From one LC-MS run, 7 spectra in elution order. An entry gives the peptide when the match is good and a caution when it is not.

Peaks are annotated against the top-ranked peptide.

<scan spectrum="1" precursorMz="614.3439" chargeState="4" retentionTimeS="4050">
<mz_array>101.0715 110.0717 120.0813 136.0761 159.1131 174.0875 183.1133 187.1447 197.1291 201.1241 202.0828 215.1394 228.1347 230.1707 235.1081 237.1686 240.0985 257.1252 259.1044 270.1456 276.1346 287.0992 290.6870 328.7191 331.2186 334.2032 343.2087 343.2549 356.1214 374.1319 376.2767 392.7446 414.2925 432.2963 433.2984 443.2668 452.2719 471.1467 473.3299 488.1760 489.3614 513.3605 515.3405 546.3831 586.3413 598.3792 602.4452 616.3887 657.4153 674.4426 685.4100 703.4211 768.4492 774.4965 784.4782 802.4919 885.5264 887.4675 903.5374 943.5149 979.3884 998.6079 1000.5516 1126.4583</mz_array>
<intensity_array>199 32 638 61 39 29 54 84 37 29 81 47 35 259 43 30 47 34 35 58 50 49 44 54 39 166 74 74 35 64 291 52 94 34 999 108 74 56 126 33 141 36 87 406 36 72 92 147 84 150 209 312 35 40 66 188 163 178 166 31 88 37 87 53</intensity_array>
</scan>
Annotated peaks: imm. Q at 101.0715, imm. F at 120.0813, internal NS-CO at 174.0875, internal VT-H2O at 183.1133, internal TL-CO at 187.1447, internal TL-H2O at 197.1291, internal VT at 201.1241, internal NS at 202.0828, internal TL at 215.1394, internal LN at 228.1347, whole tag at 230.1707, internal QQ at 257.1252, internal NSG at 259.1044, internal FQ at 276.1346, internal GND at 287.0992, b1 at 343.2549, internal SGND at 374.1319, y1 at 376.2767, b2 at 414.2925, y2 at 433.2984, b3 at 515.3405, y3 at 546.3831, b4-H2O at 598.3792, b4 at 616.3887, y4-NH3 at 657.4153, y4 at 674.4426, b5-H2O at 685.4100, b5 at 703.4211, a6 at 774.4965, b6-H2O at 784.4782, b6 at 802.4919, b7-H2O at 885.5264, b7 at 903.5374, b8-H2O at 998.6079
Interpretation: (+229.16)-LATTSVTLNSGNDFQQLGK(+229.16) picked at isotope +2 [favoured, 65%]; or (+229.16)-LATTSVTLNSGNDFQ(+0.98)QLGK(+229.16) picked at isotope +1 [outside chance, 30%]

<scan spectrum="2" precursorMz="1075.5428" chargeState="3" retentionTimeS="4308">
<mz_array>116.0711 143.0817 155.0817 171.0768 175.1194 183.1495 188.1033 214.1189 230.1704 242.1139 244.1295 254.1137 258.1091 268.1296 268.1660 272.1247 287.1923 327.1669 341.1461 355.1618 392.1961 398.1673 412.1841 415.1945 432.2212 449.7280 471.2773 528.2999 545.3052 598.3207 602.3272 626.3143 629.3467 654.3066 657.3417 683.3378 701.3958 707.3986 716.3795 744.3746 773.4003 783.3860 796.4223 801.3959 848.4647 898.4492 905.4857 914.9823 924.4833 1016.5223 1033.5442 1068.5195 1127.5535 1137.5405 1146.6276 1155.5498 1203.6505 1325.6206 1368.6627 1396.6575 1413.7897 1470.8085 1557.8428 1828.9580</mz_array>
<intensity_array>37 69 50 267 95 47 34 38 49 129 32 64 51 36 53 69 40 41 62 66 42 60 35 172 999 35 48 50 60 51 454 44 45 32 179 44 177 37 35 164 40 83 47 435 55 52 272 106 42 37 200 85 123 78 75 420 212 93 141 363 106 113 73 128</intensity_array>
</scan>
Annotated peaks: internal P(+15.99)G-CO at 143.0817, internal GP at 155.0817, internal P(+15.99)G at 171.0768, y1 at 175.1194, whole tag at 230.1704, internal PSG at 242.1139, internal P(+15.99)GT-H2O at 254.1137, internal P(+15.99)GS at 258.1091, internal GPP(+15.99) at 268.1296, internal GPL at 268.1660, internal P(+15.99)GT at 272.1247, b1 at 287.1923, internal SGPP(+15.99) at 355.1618, internal P(+15.99)GAP(+15.99)G at 412.1841, y4-NH3 at 415.1945, y4 at 432.2212, b3 at 471.2773, b4 at 528.2999, y5 at 545.3052, y6 at 602.3272, a5 at 629.3467, b5 at 657.3417, y7 at 701.3958, y14++ at 707.3986, a6 at 716.3795, b6 at 744.3746, a7 at 773.4003, b7-H2O at 783.3860, b7 at 801.3959, y8 at 848.4647, b8 at 898.4492, y9 at 905.4857, y19++ at 914.9823, y10-NH3 at 1016.5223, y10 at 1033.5442, b10 at 1068.5195, a11 at 1127.5535, b11-H2O at 1137.5405, y11 at 1146.6276, b11 at 1155.5498, y12 at 1203.6505, b13 at 1325.6206, y30-H2O++ at 1368.6627, b14 at 1396.6575, y14 at 1413.7897, y15 at 1470.8085, y16 at 1557.8428, y19 at 1828.9580
Interpretation: (+229.16)-GPSGESGPP(+15.99)GSP(+15.99)GAP(+15.99)GTSGPLGLQGFVGLP(+15.99)GSR [favoured, 75%]

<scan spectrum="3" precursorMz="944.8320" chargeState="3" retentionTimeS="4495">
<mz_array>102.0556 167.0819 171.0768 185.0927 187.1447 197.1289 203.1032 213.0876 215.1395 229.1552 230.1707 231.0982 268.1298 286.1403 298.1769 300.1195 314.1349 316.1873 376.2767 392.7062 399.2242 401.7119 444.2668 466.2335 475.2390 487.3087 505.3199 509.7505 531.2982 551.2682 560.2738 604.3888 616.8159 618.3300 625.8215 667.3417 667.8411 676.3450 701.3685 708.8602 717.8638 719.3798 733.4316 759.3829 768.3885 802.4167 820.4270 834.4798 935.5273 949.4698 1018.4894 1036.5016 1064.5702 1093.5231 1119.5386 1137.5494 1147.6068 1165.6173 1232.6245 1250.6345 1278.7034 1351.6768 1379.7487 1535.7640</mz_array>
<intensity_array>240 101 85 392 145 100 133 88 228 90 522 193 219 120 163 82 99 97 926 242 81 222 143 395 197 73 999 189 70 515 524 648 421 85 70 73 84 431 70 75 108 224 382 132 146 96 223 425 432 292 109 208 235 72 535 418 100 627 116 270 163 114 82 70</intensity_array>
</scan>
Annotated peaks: imm. E at 102.0556, internal TT-H2O at 185.0927, internal TI-CO at 187.1447, internal TI-H2O at 197.1289, internal TT at 203.1032, internal TE-H2O at 213.0876, internal TI at 215.1395, whole tag at 230.1707, internal TE at 231.0982, internal TIT-H2O at 298.1769, internal TIT at 316.1873, y1 at 376.2767, b2 at 444.2668, y2-H2O at 487.3087, y2 at 505.3199, b3 at 531.2982, y3 at 604.3888, b4 at 618.3300, b5-H2O at 701.3685, b5 at 719.3798, y4 at 733.4316, b6-H2O at 802.4167, b6 at 820.4270, y5 at 834.4798, y6 at 935.5273, b7 at 949.4698, b8-H2O at 1018.4894, b8 at 1036.5016, y7 at 1064.5702, b9-H2O at 1119.5386, b9 at 1137.5494, y8-H2O at 1147.6068, y8 at 1165.6173, b10-H2O at 1232.6245, b10 at 1250.6345, y9 at 1278.7034, b11 at 1351.6768, y10 at 1379.7487, b13-H2O at 1535.7640
Interpretation: (+229.16)-VDSSTTESTITTTITETTEVEK(+229.16) picked at isotope +1 [secure, 99%]

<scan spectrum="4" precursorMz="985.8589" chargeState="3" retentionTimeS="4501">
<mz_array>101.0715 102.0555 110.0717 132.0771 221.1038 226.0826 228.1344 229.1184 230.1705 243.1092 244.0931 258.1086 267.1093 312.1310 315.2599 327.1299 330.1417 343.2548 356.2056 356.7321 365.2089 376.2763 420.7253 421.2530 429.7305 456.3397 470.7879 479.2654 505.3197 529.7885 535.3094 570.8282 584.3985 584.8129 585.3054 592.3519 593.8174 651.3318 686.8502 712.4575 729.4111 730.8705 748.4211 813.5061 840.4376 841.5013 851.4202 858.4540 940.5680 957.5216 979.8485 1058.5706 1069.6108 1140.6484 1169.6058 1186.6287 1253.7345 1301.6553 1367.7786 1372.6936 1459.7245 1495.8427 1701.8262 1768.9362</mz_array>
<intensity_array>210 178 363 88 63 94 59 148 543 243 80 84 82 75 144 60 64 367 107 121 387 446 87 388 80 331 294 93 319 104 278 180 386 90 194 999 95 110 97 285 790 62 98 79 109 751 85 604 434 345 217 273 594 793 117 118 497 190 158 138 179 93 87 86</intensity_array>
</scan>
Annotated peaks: imm. Q at 101.0715, imm. E at 102.0555, imm. H at 110.0717, internal IN at 228.1344, internal EV at 229.1184, whole tag at 230.1705, internal NQ at 243.1092, internal DQ at 244.0931, internal QE at 258.1086, internal EH at 267.1093, internal NQS-H2O at 312.1310, a1 at 315.2599, internal NQS at 330.1417, b1 at 343.2548, y4-H2O++ at 356.2056, y4++ at 365.2089, y1 at 376.2763, y5-H2O++ at 420.7253, y5++ at 429.7305, b2 at 456.3397, y6++ at 479.2654, y2 at 505.3197, y7++ at 529.7885, b3 at 584.3985, y8-H2O++ at 584.8129, y8-NH3++ at 585.3054, y3 at 592.3519, y8++ at 593.8174, y9++ at 651.3318, y10++ at 686.8502, b4 at 712.4575, y4 at 729.4111, a5 at 813.5061, y5-H2O at 840.4376, b5 at 841.5013, y13++ at 851.4202, y5 at 858.4540, b6 at 940.5680, y6 at 957.5216, precursor-NH3+++ at 979.8485, y7 at 1058.5706, b7 at 1069.6108, b8 at 1140.6484, y8-NH3 at 1169.6058, y8 at 1186.6287, b9 at 1253.7345, y9 at 1301.6553, b10 at 1367.7786, y10 at 1372.6936, y11 at 1459.7245, b11 at 1495.8427, y13 at 1701.8262, b14 at 1768.9362
Interpretation: (+229.16)-LLQQEVEAINQSADQTVEHSEK(+229.16) picked at isotope +1 [secure, 99%]

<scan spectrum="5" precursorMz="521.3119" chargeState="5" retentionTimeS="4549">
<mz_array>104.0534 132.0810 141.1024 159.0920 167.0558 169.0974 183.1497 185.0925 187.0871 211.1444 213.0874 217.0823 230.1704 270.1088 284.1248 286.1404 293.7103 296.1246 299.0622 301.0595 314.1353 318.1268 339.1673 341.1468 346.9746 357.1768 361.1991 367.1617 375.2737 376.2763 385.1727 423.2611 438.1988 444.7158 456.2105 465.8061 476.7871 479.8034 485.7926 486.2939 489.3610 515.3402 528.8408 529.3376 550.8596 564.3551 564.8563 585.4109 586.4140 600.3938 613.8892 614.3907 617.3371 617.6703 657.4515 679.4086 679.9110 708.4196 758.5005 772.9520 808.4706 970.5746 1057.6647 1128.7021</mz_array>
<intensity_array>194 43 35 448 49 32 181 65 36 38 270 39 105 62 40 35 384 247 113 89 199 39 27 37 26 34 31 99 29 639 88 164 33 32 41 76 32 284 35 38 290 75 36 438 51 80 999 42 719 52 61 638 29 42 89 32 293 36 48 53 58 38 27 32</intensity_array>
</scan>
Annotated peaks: imm. M at 104.0534, internal AP-CO at 141.1024, imm. W at 159.0920, internal AP at 169.0974, internal PI-CO at 183.1497, internal AP(+15.99) at 185.0925, internal PI at 211.1444, internal DT at 217.0823, whole tag at 230.1704, y3++ at 293.7103, internal MW at 318.1268, y1 at 376.2763, internal DTAP at 385.1727, b3++ at 423.2611, b4++ at 479.8034, y2 at 489.3610, b5++ at 529.3376, b6++ at 564.8563, y3 at 586.4140, b7++ at 614.3907, y4 at 657.4515, b8++ at 679.9110, y5 at 758.5005, b9++ at 772.9520, b10++ at 808.4706, b5 at 1057.6647, b6 at 1128.7021
Interpretation: (+229.16)-K(+229.16)EELVAVMWAP(+15.99)DTAPIK(+229.16) picked at isotope +1 [uncertain, 60%]; or (+229.16)-K(+229.16)EELVAVMW(+15.99)APDTAPIK(+229.16) picked at isotope +1 [outside chance, 25%]; or (+229.16)-K(+229.16)EELVAVM(+15.99)WAPDTAPIK(+229.16) picked at isotope +1 [outside chance, 10%]

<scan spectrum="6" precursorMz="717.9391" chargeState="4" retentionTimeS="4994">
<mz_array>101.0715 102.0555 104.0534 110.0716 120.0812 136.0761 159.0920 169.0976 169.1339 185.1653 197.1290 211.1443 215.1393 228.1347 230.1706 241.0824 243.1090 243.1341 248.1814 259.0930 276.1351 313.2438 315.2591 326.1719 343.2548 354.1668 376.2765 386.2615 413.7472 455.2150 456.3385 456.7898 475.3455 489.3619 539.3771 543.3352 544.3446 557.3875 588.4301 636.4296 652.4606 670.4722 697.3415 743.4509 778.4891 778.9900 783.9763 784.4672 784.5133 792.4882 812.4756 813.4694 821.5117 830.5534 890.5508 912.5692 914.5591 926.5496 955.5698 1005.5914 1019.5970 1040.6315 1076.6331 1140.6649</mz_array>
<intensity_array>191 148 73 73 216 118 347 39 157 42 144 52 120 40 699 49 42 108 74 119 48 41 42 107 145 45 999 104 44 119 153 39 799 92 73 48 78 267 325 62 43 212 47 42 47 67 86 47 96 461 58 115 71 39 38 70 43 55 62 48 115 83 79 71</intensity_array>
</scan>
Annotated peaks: imm. Q at 101.0715, imm. E at 102.0555, imm. W at 159.0920, internal PV-CO at 169.1339, internal PV at 197.1290, internal IT at 215.1393, internal IN at 228.1347, whole tag at 230.1706, internal EE-H2O at 241.0824, internal NQ at 243.1090, internal EL at 243.1341, internal EE at 259.0930, a1 at 315.2591, internal PVE at 326.1719, b1 at 343.2548, y1 at 376.2765, internal PVEE at 455.2150, b2 at 456.3385, y2 at 475.3455, b3-H2O at 539.3771, internal WK(+229.16) at 544.3446, b3 at 557.3875, y3 at 588.4301, b4-H2O at 652.4606, b4 at 670.4722, internal PVEELE at 697.3415, b9-NH3++ at 783.9763, b5 at 784.5133, b9++ at 792.4882, y10++ at 821.5117, y5 at 830.5534, b11++ at 890.5508, b6 at 912.5692, y11++ at 914.5591, b13++ at 1019.5970, b7 at 1040.6315, b15++ at 1140.6649
Interpretation: (+229.16)-LITINQQWK(+229.16)PVEELEIVK(+229.16) picked at isotope +1 [secure, 99%]

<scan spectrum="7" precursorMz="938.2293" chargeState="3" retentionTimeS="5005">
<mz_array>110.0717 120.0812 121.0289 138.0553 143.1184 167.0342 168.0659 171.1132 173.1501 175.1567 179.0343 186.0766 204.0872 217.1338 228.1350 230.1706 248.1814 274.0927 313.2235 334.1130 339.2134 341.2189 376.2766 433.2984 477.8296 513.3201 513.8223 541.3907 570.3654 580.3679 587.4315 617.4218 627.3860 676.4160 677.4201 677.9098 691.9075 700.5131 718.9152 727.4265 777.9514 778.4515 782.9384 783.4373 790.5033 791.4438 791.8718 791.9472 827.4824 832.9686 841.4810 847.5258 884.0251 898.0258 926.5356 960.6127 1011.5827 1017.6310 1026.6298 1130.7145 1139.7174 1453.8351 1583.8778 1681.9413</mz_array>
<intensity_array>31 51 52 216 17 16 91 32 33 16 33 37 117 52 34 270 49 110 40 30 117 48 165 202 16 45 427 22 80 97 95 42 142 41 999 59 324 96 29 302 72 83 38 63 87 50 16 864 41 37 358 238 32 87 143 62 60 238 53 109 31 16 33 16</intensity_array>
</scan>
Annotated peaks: imm. F at 120.0812, internal IG-CO at 143.1184, internal IG at 171.1132, internal IN at 228.1350, whole tag at 230.1706, y4++ at 339.2134, internal IGLG at 341.2189, y1 at 376.2766, y2 at 433.2984, b5++ at 513.8223, b6++ at 570.3654, y3 at 580.3679, b1 at 587.4315, b7++ at 627.3860, y4 at 677.4201, b8++ at 691.9075, b2 at 700.5131, b9-NH3++ at 718.9152, b9++ at 727.4265, b10-H2O++ at 782.9384, b10-NH3++ at 783.4373, y5 at 790.5033, b10++ at 791.9472, b11-NH3++ at 832.9686, b11++ at 841.4810, y6 at 847.5258, b12++ at 898.0258, b13++ at 926.5356, y7 at 960.6127, b15++ at 1011.5827, y8 at 1017.6310, b5 at 1026.6298, y9 at 1130.7145, b6 at 1139.7174, b9 at 1453.8351
Interpretation: (+229.16)-K(+229.16)LPNDINEAEVIGLGLPFGK(+229.16) picked at isotope +1 [secure, 99%]

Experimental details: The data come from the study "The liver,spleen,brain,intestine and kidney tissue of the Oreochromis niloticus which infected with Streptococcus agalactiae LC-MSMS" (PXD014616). Taxonomy: Oreochromis niloticus niloticus. Tissue lysis in urea/SDS, reduction, alkylation, trypsin digestion, TMT labelling, pooling, high-pH reversed-phase fractionation, then nanoLC C18 with Q Exactive MS/MS (m/z 350-1300). The digesting enzyme was trypsin. Fragmentation was carried out by HCD, with Q Exactive as the instrument.